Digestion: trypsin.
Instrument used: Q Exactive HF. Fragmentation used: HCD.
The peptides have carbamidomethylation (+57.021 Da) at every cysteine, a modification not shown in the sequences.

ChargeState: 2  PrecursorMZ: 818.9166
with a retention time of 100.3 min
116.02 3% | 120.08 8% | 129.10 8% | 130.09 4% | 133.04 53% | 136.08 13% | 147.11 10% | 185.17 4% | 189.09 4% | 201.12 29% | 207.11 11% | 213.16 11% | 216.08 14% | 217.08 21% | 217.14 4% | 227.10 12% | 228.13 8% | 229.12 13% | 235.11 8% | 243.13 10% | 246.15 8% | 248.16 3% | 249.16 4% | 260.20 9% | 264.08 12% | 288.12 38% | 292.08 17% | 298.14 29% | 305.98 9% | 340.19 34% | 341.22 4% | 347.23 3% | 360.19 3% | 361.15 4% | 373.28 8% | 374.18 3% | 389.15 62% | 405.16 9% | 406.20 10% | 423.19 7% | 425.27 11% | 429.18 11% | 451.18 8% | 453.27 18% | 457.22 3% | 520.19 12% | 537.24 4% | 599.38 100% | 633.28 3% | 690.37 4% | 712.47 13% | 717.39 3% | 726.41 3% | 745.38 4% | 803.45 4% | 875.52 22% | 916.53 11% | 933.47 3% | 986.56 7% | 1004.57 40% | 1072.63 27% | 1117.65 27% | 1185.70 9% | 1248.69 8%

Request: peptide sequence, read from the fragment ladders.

The neutral mass is 1635.819 Da for the 2+ precursor at m/z 818.9166.

From the C-terminus, the y series, with water plus one proton (19.018) as its origin:
y1 147.11: +128.09 = K
y2 260.20: +113.09 = L/I
y3 373.28: +113.08 = L/I
y5 599.38: +226.10 = a gap that may be E + P (this step gives no order)
y6 712.47: +113.09 = L/I
y7 875.52: +163.05 = Y
y8 1004.57: +129.05 = E
y9 1117.65: +113.08 = L/I
y10 1248.69: +131.04 = M
Remaining mass between the last y ion and MH+: 388.14 = a stretch of undetermined residues

The b series is read from the N-terminus and starts from a proton (1.007):
b2 229.12: +228.11 = a gap that may be D + L/I, or E + V, or M + P (this step gives no order)
b3 389.15: +160.03 = C(+57.02)
b4 520.19: +131.04 = M

From these steps alone: [228.11]CMLEYL[226.10]LLK. Any L could be I.

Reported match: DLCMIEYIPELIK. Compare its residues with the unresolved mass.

The gap of 228.11 is DL, calculated 228.111.
The gap of 226.10 is PE, calculated 226.095.
Peptide mass: 1635.825 Da (calculated).

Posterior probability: 0.99
Peaks accounted for: y1-H2O at 129.10, y1-NH3 at 130.09, imm C(cam) at 133.04, imm Y at 136.08, y1 at 147.11, a2 at 201.12, int. PE at 227.10, b2 at 229.12, int. IE at 243.13, y2 at 260.20, int. CM-CO at 264.08, int. CM at 292.08, int. IPE at 340.19, a3 at 361.15, y3 at 373.28, b3 at 389.15, int. LCM at 405.16, int. IEY at 406.20, int. IPEL at 453.27, b4 at 520.19, int. MIEY at 537.24, y5 at 599.38, y6 at 712.47, y7 at 875.52, y8-H2O at 986.56, y8 at 1004.57, y9 at 1117.65, y10 at 1248.69
Likely co-fragmented peptide: SEAYIGVLLDDLVTK, 2+, precursor 818.45. Ions: b2 at 217.08, y2 at 248.16, b3 at 288.12, y3 at 347.23, b4 at 451.18, y6 at 690.37, y7 at 803.45, y8 at 916.53, y10 at 1072.63, y11 at 1185.70